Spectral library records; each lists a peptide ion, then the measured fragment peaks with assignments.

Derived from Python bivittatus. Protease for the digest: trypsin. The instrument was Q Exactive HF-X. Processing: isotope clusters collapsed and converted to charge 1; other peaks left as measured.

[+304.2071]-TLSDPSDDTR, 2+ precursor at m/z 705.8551
1. 112.087 ... 1 "imm R-NH3"
2. 116.071 ... 1
3. 144.077 ... 1
4. 158.092 ... 3 "y1-NH3"
5. 175.119 ... 12 "y1"
6. 230.170 ... 5
7. 232.140 ... 3
8. 233.180 ... 2
9. 258.156 ... 2 "y2-H2O"
10. 259.140 ... 3 "y2-NH3"
11. 276.167 ... 89 "y2"
12. 300.119 ... 2 "int(SDP)"
13. 305.214 ... 4 "intact tag"
14. 362.236 ... 1
15. 374.167 ... 1 "y3-NH3"
16. 378.267 ... 1 "a1"
17. 391.193 ... 13 "y3"
18. 406.262 ... 9 "b1"
19. 415.146 ... 4 "int(DPSD)"
20. 491.351 ... 1 "a2"
21. 519.346 ... 4 "b2"
22. 606.379 ... 4 "b3"
23. 630.273 ... 2
24. 646.280 ... 1
25. 649.420 ... 1
26. 672.295 ... 4 "y6-H2O"
27. 673.276 ... 3 "y6-NH3"
28. 690.305 ... 100 "y6"
29. 703.394 ... 2 "b4-H2O"
30. 721.405 ... 47 "b4"
31. 892.365 ... 1 "y8"
32. 1005.448 ... 2 "y9"
33. 1020.518 ... 3 "b7"
34. 1135.544 ... 9 "b8"
35. 1175.744 ... 2
36. 1181.538 ... 2
37. 1185.588 ... 5
38. 1191.609 ... 3
39. 1232.545 ... 2
40. 1237.562 ... 5
41. 1239.744 ... 2
42. 1249.566 ... 15
43. 1254.581 ... 29
44. 1260.686 ... 2
45. 1283.577 ... 1
46. 1346.723 ... 8
47. 1392.691 ... 2
48. 1410.703 ... 34 "precursor"
Confidence: confident, 99%

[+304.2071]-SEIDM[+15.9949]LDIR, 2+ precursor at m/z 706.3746
1. 110.072 ... 4
2. 156.113 ... 2
3. 158.093 ... 2 "y1-NH3"
4. 175.119 ... 15 "y1"
5. 201.124 ... 1
6. 229.119 ... 1
7. 230.170 ... 6
8. 243.145 ... 1
9. 270.193 ... 1 "y2-H2O"
10. 271.177 ... 5 "y2-NH3"
11. 288.203 ... 100 "y2"
12. 305.214 ... 2 "intact tag"
13. 323.225 ... 1
14. 386.204 ... 1 "y3-NH3"
15. 392.247 ... 3 "b1"
16. 403.230 ... 1 "y3"
17. 418.299 ... 1
18. 451.320 ... 2
19. 493.294 ... 1 "a2"
20. 516.315 ... 1 "y4"
21. 521.290 ... 6 "b2"
22. 599.351 ... 17 "y5-CH4SO"
23. 606.379 ... 3 "a3"
24. 634.373 ... 6 "b3"
25. 663.350 ... 5 "y5"
26. 714.379 ... 1 "y6-CH4SO"
27. 721.405 ... 3 "a4"
28. 749.400 ... 17 "b4"
29. 827.462 ... 2 "y7-CH4SO"
30. 832.438 ... 3 "b5-CH4SO"
31. 891.516 ... 1
32. 896.435 ... 3 "b5"
33. 945.523 ... 2 "b6-CH4SO"
34. 956.507 ... 2 "y8-CH4SO"
35. 990.466 ... 1
36. 1042.537 ... 2
37. 1060.549 ... 27 "b7-CH4SO"
38. 1118.584 ... 2
39. 1121.543 ... 2
40. 1124.547 ... 6 "b7"
41. 1169.586 ... 2
42. 1174.601 ... 8
43. 1186.606 ... 9
44. 1192.626 ... 62
45. 1219.616 ... 5 "b8-H2O"
46. 1238.606 ... 3
47. 1250.605 ... 2
48. 1256.623 ... 13
49. 1277.666 ... 8
50. 1305.699 ... 1
51. 1329.735 ... 1
52. 1347.744 ... 60
53. 1393.729 ... 1
54. 1396.718 ... 1
55. 1411.742 ... 16 "precursor"
Confidence: confident, 99%

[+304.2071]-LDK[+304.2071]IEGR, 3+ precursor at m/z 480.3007
1. 110.071 ... 3
2. 112.087 ... 10 "imm R-NH3"
3. 113.071 ... 3
4. 115.087 ... 5
5. 116.071 ... 7
6. 144.078 ... 1
7. 157.108 ... 3 "y1-H2O"
8. 158.092 ... 17 "y1-NH3"
9. 172.108 ... 4
10. 173.092 ... 3
11. 173.149 ... 1
12. 175.119 ... 28 "y1"
13. 175.156 ... 1
14. 179.170 ... 2
15. 197.103 ... 1
16. 198.087 ... 3
17. 209.923 ... 1
18. 215.114 ... 9 "y2-NH3"
19. 230.170 ... 13
20. 232.140 ... 77 "y2"
21. 232.177 ... 3
22. 233.180 ... 7
23. 305.214 ... 13 "intact tag"
24. 323.225 ... 3
25. 326.146 ... 2
26. 344.157 ... 1 "y3-NH3"
27. 361.183 ... 7 "y3"
28. 388.288 ... 10
29. 390.304 ... 3 "a1"
30. 418.298 ... 8 "b1"
31. 451.320 ... 2
32. 474.267 ... 5 "y4"
33. 505.297 ... 1
34. 508.342 ... 2
35. 533.326 ... 20 "b2"
36. 548.338 ... 3
37. 550.352 ... 5
38. 603.861 ... 1
39. 661.420 ... 2 "int(DK[+304.2071]I)"
40. 675.436 ... 1 "int(K[+304.2071]IE)"
41. 686.402 ... 2
42. 728.405 ... 1
43. 729.406 ... 2
44. 734.422 ... 2
45. 745.433 ... 6
46. 746.434 ... 18
47. 749.444 ... 6
48. 750.445 ... 6
49. 751.450 ... 15
50. 774.429 ... 2
51. 776.435 ... 5
52. 790.461 ... 1 "int(DK[+304.2071]IE)"
53. 805.493 ... 3
54. 810.507 ... 2
55. 844.435 ... 1
56. 861.460 ... 2
57. 865.475 ... 3
58. 885.482 ... 1
59. 890.580 ... 3
60. 906.569 ... 20 "y5"
61. 918.577 ... 3
62. 923.590 ... 2
63. 937.632 ... 3 "a3"
64. 942.499 ... 1
65. 956.522 ... 1
66. 965.627 ... 26 "b3"
67. 974.544 ... 3
68. 979.559 ... 1
69. 1021.596 ... 6 "y6"
70. 1028.554 ... 4
71. 1036.577 ... 5
72. 1046.568 ... 2
73. 1050.621 ... 2
74. 1050.717 ... 4 "a4"
75. 1054.606 ... 8
76. 1078.712 ... 8 "b4"
77. 1100.588 ... 29
78. 1106.609 ... 12
79. 1111.625 ... 25
80. 1116.615 ... 18
81. 1118.612 ... 64
82. 1122.635 ... 11
83. 1124.636 ... 29
84. 1126.642 ... 16
85. 1128.652 ... 33
86. 1130.651 ... 21
87. 1147.611 ... 17
88. 1152.632 ... 6
89. 1156.642 ... 12
90. 1179.759 ... 2 "a5"
91. 1189.692 ... 2
92. 1207.759 ... 8 "b5"
93. 1209.724 ... 4
94. 1222.729 ... 2
95. 1261.728 ... 14
96. 1264.738 ... 12
97. 1278.751 ... 66
98. 1282.765 ... 100
99. 1307.751 ... 10
100. 1438.886 ... 43 "precursor"
Confidence: confident, 99%

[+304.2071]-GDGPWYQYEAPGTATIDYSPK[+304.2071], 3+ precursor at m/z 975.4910
1. 110.072 ... 3
2. 119.049 ... 1
3. 120.081 ... 1
4. 124.087 ... 3
5. 136.076 ... 42 "imm Y"
6. 138.055 ... 2
7. 155.082 ... 5 "int(GP)"
8. 159.092 ... 2 "imm W"
9. 173.092 ... 2 "int(TA)"
10. 175.119 ... 2
11. 181.097 ... 3
12. 187.145 ... 2
13. 212.103 ... 2
14. 228.134 ... 2
15. 230.170 ... 6
16. 232.177 ... 1
17. 233.180 ... 3
18. 238.119 ... 9 "int(PGT-H2O)"
19. 247.108 ... 2
20. 256.129 ... 11 "int(PGT)"
21. 275.103 ... 2 "int(YE-H2O)"
22. 283.139 ... 3
23. 292.129 ... 17 "int(YQ)"
24. 293.113 ... 9 "int(YE)"
25. 299.172 ... 2
26. 305.214 ... 7 "intact tag"
27. 309.156 ... 9
28. 323.225 ... 4
29. 327.166 ... 7 "int(APGT)"
30. 330.166 ... 1 "int(TID)"
31. 362.235 ... 3 "b1"
32. 364.150 ... 4 "int(YEA)"
33. 388.288 ... 4
34. 392.193 ... 3
35. 403.161 ... 2 "int(QYE-H2O)"
36. 404.145 ... 2
37. 410.203 ... 16
38. 418.298 ... 2
39. 421.172 ... 5 "int(QYE)"
40. 428.214 ... 5 "int(PGTAT)"
41. 451.320 ... 21 "y1"
42. 468.277 ... 2
43. 476.746 ... 2
44. 477.263 ... 18 "b2"
45. 495.293 ... 2
46. 505.276 ... 2 "y6-NH3²⁺"
47. 523.288 ... 5
48. 534.285 ... 11 "b3"
49. 541.297 ... 2 "int(PGTATI)"
50. 547.370 ... 2
51. 548.373 ... 100 "y2"
52. 550.824 ... 2
53. 580.363 ... 2
54. 592.311 ... 2
55. 617.394 ... 3 "y3-H2O"
56. 631.337 ... 6 "b4"
57. 635.405 ... 29 "y3"
58. 638.314 ... 5
59. 656.325 ... 11
60. 678.416 ... 1
61. 711.404 ... 1
62. 720.457 ... 2
63. 780.459 ... 1 "y4-H2O"
64. 789.422 ... 18 "a5"
65. 798.468 ... 22 "y4"
66. 799.401 ... 3
67. 799.407 ... 3 "b5-H2O"
68. 807.457 ... 2
69. 817.417 ... 67 "b5"
70. 851.424 ... 2
71. 888.409 ... 2
72. 895.486 ... 1 "y5-H2O"
73. 906.421 ... 3
74. 913.496 ... 28 "y5"
75. 952.485 ... 10 "a6"
76. 958.531 ... 3
77. 961.471 ... 3
78. 980.480 ... 43 "b6"
79. 997.505 ... 4
80. 1015.554 ... 7
81. 1026.580 ... 9 "y6"
82. 1080.543 ... 3 "a7"
83. 1090.525 ... 1 "b7-H2O"
84. 1108.538 ... 38 "b7"
85. 1127.626 ... 10 "y7"
86. 1198.669 ... 4 "y8"
87. 1241.722 ... 2
88. 1243.604 ... 2 "a8"
89. 1271.602 ... 21 "b8"
90. 1372.652 ... 4 "a9"
91. 1400.645 ... 29 "b9"
92. 1435.775 ... 7 "y11-H2O"
93. 1443.686 ... 3 "a10"
94. 1453.664 ... 2 "b10-H2O"
95. 1453.787 ... 22 "y11"
96. 1471.682 ... 33 "b10"
97. 1524.819 ... 1 "y12"
98. 1607.746 ... 1 "b12-H2O"
99. 1789.818 ... 1
100. 2583.330 ... 1
Confidence: confident, 99%

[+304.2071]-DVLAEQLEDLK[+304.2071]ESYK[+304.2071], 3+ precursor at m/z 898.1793
1. 110.072 ... 6
2. 120.081 ... 5
3. 136.076 ... 4 "imm Y"
4. 159.092 ... 2
5. 173.150 ... 2
6. 175.119 ... 3
7. 178.167 ... 1
8. 179.170 ... 2
9. 183.149 ... 1
10. 201.087 ... 1
11. 227.103 ... 1
12. 230.170 ... 18
13. 232.177 ... 5
14. 233.180 ... 10
15. 243.134 ... 2
16. 288.203 ... 1
17. 305.215 ... 12 "intact tag"
18. 321.210 ... 3
19. 322.240 ... 1
20. 323.225 ... 9
21. 388.288 ... 5
22. 418.299 ... 2
23. 420.242 ... 16 "b1"
24. 424.288 ... 2
25. 434.257 ... 1
26. 450.318 ... 2
27. 451.320 ... 28 "y1"
28. 491.315 ... 1 "a2"
29. 519.310 ... 8 "b2"
30. 522.358 ... 2
31. 548.374 ... 1
32. 562.352 ... 1
33. 564.404 ... 1
34. 580.362 ... 4
35. 582.361 ... 5
36. 592.291 ... 2
37. 598.389 ... 2
38. 604.401 ... 1 "a3"
39. 614.384 ... 4 "y2"
40. 631.885 ... 2 "y5²⁺"
41. 632.393 ... 12 "b3"
42. 645.427 ... 1
43. 689.713 ... 1
44. 701.416 ... 9 "y3"
45. 703.431 ... 9 "b4"
46. 713.416 ... 2
47. 729.428 ... 6
48. 812.449 ... 1 "y4-H2O"
49. 830.457 ... 8 "y4"
50. 832.474 ... 9 "b5"
51. 856.457 ... 1
52. 858.474 ... 4
53. 867.508 ... 1
54. 880.508 ... 2
55. 923.556 ... 3
56. 960.536 ... 8 "b6"
57. 971.556 ... 2
58. 1040.580 ... 2
59. 1060.546 ... 1
60. 1064.576 ... 1
61. 1073.612 ... 4 "b7"
62. 1088.119 ... 1
63. 1108.111 ... 1
64. 1113.107 ... 1
65. 1144.922 ... 1
66. 1195.163 ... 2
67. 1202.661 ... 4 "b8"
68. 1216.713 ... 6
69. 1220.727 ... 2
70. 1262.761 ... 4 "y5"
71. 1267.200 ... 45
72. 1282.195 ... 1
73. 1317.687 ... 10 "b9"
74. 1375.844 ... 14 "y6"
75. 1490.876 ... 5 "y7"
76. 1573.870 ... 1
77. 1731.982 ... 2
78. 1863.072 ... 6 "b11"
79. 1902.003 ... 1
80. 1905.016 ... 1
81. 1992.116 ... 7 "b12"
82. 2061.143 ... 5 "y12"
83. 2242.216 ... 3 "b14"
84. 2273.296 ... 4 "y14"
85. 2344.214 ... 3
86. 2354.240 ... 2
87. 2370.250 ... 3
88. 2373.255 ... 4
89. 2377.253 ... 1
90. 2379.270 ... 4
91. 2383.290 ... 5
92. 2460.358 ... 2
93. 2463.375 ... 4
94. 2473.262 ... 3
95. 2515.377 ... 14
96. 2620.328 ... 3
97. 2674.513 ... 6
98. 2692.525 ... 100 "precursor"
99. 3366.810 ... 3
100. 3371.833 ... 2
Confidence: confident, 99%

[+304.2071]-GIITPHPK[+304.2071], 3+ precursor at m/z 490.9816
1. 110.072 ... 27 "imm H"
2. 162.102 ... 2
3. 166.061 ... 9
4. 175.119 ... 2
5. 181.060 ... 1
6. 191.129 ... 1
7. 197.129 ... 2
8. 200.103 ... 1
9. 207.124 ... 18 "int(PH-CO)"
10. 207.643 ... 1
11. 210.076 ... 2
12. 217.082 ... 4
13. 230.170 ... 6
14. 232.177 ... 1
15. 233.180 ... 4
16. 235.119 ... 20 "int(PH)"
17. 244.165 ... 1
18. 245.077 ... 7
19. 286.187 ... 2
20. 305.214 ... 10 "intact tag"
21. 316.200 ... 1
22. 319.210 ... 1
23. 323.225 ... 3
24. 336.166 ... 1 "int(TPH)"
25. 343.219 ... 3 "y3²⁺"
26. 362.236 ... 15 "b1"
27. 370.210 ... 2
28. 373.221 ... 2
29. 387.237 ... 2
30. 388.234 ... 5
31. 388.288 ... 7
32. 390.247 ... 1
33. 392.248 ... 1
34. 394.254 ... 2
35. 418.299 ... 3
36. 420.243 ... 2
37. 447.325 ... 12 "a2"
38. 451.320 ... 27 "y1"
39. 458.309 ... 2
40. 461.304 ... 1
41. 474.315 ... 1
42. 475.320 ... 55 "b2"
43. 522.358 ... 1
44. 538.352 ... 6
45. 547.369 ... 2
46. 548.373 ... 100 "y2"
47. 560.409 ... 5 "a3"
48. 588.404 ... 43 "b3"
49. 622.348 ... 1
50. 645.426 ... 12
51. 645.462 ... 3
52. 648.402 ... 2
53. 649.384 ... 1
54. 661.458 ... 3 "a4"
55. 666.413 ... 2
56. 671.441 ... 34 "b4-H2O"
57. 685.432 ... 4 "y3"
58. 689.451 ... 56 "b4"
59. 740.498 ... 2
60. 781.484 ... 2
61. 782.484 ... 5 "y4"
62. 785.503 ... 2
63. 820.495 ... 1
64. 823.505 ... 1
65. 825.512 ... 2
66. 883.532 ... 1 "y5"
67. 895.569 ... 3 "a6"
68. 923.563 ... 3 "b6"
69. 1149.652 ... 2
70. 1310.792 ... 3
71. 1312.800 ... 2
72. 1470.934 ... 1 "precursor"
Confidence: confident, 99%